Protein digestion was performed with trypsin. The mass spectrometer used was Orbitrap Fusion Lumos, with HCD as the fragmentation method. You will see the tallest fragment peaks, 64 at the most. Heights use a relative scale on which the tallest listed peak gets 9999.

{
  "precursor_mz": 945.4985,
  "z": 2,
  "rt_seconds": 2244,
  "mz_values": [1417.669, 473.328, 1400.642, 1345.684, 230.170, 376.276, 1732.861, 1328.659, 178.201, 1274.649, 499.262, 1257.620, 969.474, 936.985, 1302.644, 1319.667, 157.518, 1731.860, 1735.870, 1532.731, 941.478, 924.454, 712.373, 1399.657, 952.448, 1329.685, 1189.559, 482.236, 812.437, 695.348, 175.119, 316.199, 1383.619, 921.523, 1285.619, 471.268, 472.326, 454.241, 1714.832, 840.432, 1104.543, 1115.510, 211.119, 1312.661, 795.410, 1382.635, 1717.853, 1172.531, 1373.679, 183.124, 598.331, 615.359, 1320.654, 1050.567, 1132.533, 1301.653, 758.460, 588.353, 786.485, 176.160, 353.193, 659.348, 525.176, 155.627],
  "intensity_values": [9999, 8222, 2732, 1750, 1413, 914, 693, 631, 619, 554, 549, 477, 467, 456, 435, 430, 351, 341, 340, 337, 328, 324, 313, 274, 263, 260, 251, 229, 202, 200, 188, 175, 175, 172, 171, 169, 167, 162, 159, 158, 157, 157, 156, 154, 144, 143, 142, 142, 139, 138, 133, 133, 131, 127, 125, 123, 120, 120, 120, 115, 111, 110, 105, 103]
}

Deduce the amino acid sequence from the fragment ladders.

Precursor m/z = 945.4985, charge = 2+, neutral mass = 1888.982 Da.

y series (read from the C-terminus; start 19.018, water plus a proton):
y1 376.276: +357.258 = K(+229.16)
y2 473.328: +97.052 = P
y3 588.353: +115.025 = D
y5 758.460: +170.107 = a gap that could be A + V, or G + L/I
y6 921.523: +163.063 = Y
y7 1050.567: +129.044 = E
Spacing between the final y ion and MH+: 839.42 = a stretch of undetermined residues

The b-ion series, read from the N-terminus, with a start of 1.007 (one proton):
b(n) 499.262: +498.255 = a stretch of undetermined residues
b(n) 598.331: +99.069 = V
b(n) 712.373: +114.042 = N
b(n) 840.432: +128.059 = Q
b(n) 969.474: +129.042 = E
b(n) 1132.533: +163.059 = Y
b(n) 1189.559: +57.026 = G
b(n) 1302.644: +113.085 = L/I
b(n) 1417.669: +115.025 = D
How far from the last b ion to MH+ minus water? 454.31 = a gap that could be K(+229.16) + P

These steps get as far as (498.255 Da)VNQEYGLDPK[+229.1629], leaving the gaps open. L = Leu or Ile.

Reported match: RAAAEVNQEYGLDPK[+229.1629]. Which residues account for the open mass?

RAAAE accounts for the 498.255 gap (calc. 498.255).
Whole peptide: calculated 1888.985 Da, measured 1888.982.

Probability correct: 0.99
Peak annotations: b2-NH3 at 211.12, whole tag at 230.17, b4-NH3 at 353.19, y1 at 376.28, a5 at 471.27, y2 at 473.33, b5-NH3 at 482.24, b5 at 499.26, y3 at 588.35, b6 at 598.33, b7-NH3 at 695.35, b7 at 712.37, y5 at 758.46, a8 at 812.44, b8 at 840.43, y6 at 921.52, prec-NH3(2+) at 936.99, a9 at 941.48, b9-NH3 at 952.45, b9 at 969.47, y7 at 1050.57, a10 at 1104.54, b10-NH3 at 1115.51, b10 at 1132.53, b11-NH3 at 1172.53, b11 at 1189.56, y9-H2O at 1274.65, b12-NH3 at 1285.62, b12 at 1302.64, b13-H2O at 1399.66, b13-NH3 at 1400.64, b13 at 1417.67